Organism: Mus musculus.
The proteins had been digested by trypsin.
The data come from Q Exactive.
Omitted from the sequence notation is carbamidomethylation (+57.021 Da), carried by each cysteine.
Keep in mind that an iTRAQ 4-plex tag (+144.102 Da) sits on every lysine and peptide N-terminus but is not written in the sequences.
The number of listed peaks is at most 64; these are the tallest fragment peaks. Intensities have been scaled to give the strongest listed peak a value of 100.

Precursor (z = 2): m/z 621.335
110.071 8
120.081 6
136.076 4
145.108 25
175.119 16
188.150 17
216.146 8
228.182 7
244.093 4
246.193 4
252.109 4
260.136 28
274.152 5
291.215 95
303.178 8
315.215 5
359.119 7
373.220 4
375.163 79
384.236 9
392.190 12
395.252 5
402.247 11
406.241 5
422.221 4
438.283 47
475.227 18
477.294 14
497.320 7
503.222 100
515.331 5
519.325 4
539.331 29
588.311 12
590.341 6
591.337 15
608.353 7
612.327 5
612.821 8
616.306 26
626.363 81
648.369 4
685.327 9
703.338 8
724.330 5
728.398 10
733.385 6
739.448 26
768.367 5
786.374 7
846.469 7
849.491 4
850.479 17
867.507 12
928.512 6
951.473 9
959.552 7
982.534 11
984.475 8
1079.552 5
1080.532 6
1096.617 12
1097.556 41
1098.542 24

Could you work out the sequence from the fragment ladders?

The precursor's neutral mass is 1240.655 Da, given m/z 621.335 and charge 2+.

We read the y series from the C-terminus, starting from water plus a proton (19.018):
y1 291.215: +272.197 = K(+144.10)
y2 438.283: +147.068 = F
y3 539.331: +101.048 = T
y4 626.363: +87.032 = S
y5 739.448: +113.085 = L/I
y6 867.507: +128.059 = Q
y7 982.534: +115.027 = D
The last y ion falls 259.13 short of MH+, which corresponds to D with the terminal +144.10

b series, read from the N-terminus, starting from a proton (1.007):
b1 260.136: +259.129 = D with the terminal +144.10
b2 375.163: +115.027 = D
b3 503.222: +128.059 = Q
b4 616.306: +113.084 = L/I
b5 703.338: +87.032 = S
Last b -> MH+ - H2O (whole peptide): 520.31 = residues left unassigned

Peptide matched to the spectrum: DDQISTFK, computed mass 1240.654 Da. The masses do not tell L from I, so that choice is not read from the ladders.

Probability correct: 0.99
Assignments: 120.081 is imm. F | 145.108 is intact tag | 244.093 is int. DQ | 260.136 is b1 | 291.215 is y1 | 375.163 is b2 | 438.283 is y2 | 475.227 is a3 | 503.222 is b3 | 539.331 is y3 | 588.311 is a4 | 608.353 is y4-H2O | 612.327 is prec-H2O 2+ | 612.821 is prec-NH3 2+ | 616.306 is b4 | 626.363 is y4 | 685.327 is b5-H2O | 703.338 is b5 | 739.448 is y5 | 786.374 is b6-H2O | 849.491 is y6-H2O | 850.479 is y6-NH3 | 867.507 is y6 | 982.534 is y7